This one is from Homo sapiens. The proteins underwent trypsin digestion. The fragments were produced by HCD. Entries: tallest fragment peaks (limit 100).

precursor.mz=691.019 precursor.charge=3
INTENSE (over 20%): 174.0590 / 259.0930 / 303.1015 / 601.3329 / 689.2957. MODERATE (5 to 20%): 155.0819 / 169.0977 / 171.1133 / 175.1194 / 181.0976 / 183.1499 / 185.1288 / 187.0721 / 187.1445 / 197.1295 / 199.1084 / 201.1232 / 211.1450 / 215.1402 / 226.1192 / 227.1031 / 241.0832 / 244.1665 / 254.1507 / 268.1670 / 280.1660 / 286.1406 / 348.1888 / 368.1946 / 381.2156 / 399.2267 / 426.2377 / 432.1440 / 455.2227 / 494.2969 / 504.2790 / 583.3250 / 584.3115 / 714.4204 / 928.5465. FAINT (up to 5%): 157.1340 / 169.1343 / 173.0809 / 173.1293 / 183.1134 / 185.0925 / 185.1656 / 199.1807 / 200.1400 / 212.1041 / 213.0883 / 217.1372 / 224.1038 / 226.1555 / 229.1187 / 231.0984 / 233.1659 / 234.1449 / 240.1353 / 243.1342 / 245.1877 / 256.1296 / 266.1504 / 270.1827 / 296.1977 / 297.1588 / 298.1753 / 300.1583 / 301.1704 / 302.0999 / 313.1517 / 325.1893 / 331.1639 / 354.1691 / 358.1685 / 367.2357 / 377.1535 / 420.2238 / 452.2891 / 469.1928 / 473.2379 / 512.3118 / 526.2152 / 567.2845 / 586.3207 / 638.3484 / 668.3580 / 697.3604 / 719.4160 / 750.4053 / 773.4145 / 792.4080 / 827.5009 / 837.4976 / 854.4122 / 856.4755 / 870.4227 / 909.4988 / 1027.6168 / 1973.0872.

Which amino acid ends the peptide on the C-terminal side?
K, lysine.

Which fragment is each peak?
y2 +SK at 234.1449; y3 +N at 348.1888; y5 +GV at 504.2790; y6 +P at 601.3329; y6^2+ at 301.1704; y7 +I at 714.4204; y8 +L at 827.5009; y9 +T at 928.5465; y10 +V at 1027.6168; b1 +[Acetyl]-M at 174.0590; b2 +E at 303.1015; b3 +E at 432.1440; y3-NH3 at 331.1639; y6-H2O at 583.3250; y6-NH3 at 584.3115; internal PGV at 254.1507; internal IPG at 268.1670; internal PTV-H2O at 280.1660; internal LDG at 286.1406; internal PTV at 298.1753; internal DGE at 302.0999; internal IPGV at 367.2357; internal PGVN at 368.1946; internal PTVT at 399.2267; internal PGVNS at 455.2227; internal PTVTL at 512.3118

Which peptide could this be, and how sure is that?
{"[Acetyl]-MEELDGEPTVTLIPGVNSK": "secure, 99%"}

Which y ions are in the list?
y2, y3, y5, y6, y7, y8, y9 and y10.

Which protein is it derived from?
Nuclear pore complex protein Nup85 (NUP85, Q9BW27), residues 1 to 19.

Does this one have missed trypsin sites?
No, none.